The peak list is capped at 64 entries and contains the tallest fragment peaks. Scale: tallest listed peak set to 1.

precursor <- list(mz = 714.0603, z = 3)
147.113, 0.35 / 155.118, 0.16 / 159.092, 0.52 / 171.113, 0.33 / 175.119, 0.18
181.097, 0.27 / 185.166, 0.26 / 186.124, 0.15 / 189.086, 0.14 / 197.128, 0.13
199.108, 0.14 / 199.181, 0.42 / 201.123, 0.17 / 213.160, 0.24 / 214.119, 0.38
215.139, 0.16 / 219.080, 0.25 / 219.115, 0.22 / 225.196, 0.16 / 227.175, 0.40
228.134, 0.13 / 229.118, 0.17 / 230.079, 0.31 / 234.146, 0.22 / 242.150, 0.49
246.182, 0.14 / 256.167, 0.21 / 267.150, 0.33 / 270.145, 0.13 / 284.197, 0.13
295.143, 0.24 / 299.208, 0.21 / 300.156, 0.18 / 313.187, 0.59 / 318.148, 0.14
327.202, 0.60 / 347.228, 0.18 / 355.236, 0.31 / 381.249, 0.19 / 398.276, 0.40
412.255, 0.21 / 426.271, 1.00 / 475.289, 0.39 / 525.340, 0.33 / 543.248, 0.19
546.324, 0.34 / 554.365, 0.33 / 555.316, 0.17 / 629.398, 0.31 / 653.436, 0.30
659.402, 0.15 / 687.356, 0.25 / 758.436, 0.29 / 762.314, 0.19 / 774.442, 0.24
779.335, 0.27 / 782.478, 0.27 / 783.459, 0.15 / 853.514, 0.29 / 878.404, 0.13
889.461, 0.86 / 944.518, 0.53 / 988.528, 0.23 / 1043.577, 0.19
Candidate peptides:
- KVAAALVEAANNVDDLAGALSK: almost certain, 99%
Formula: C92H158N26O32
Calculated monoisotopic mass: 2139.1535 Da
Precursor error: +2.6 ppm
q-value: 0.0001
Measured neutral mass: 2139.159 Da
Annotation:
y1 147.113
y4-NH3 2+ 201.123
int AAA 214.119
y2 234.146
int VAA 242.150
int AAL 256.167
int ALV 284.197
b3 299.208
int VEA 300.156
int VAAA 313.187
int AAAL 327.202
y3 347.228
int AALV 355.236
y5 475.289
y6 546.324
b6 554.365
b7 653.436
y7 659.402
y8 774.442
b8 782.478
b9 853.514
y9 889.461
y10 988.528

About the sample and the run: In terms of species, the sample is from Taeniopygia guttata. Conditions of this sample: run type: fraction series; extract: RIPA buffer protein extract, SDS-PAGE in-gel tryptic digest. Cleavage enzyme: trypsin. Fragmentation by HCD; spectra measured on Q Exactive.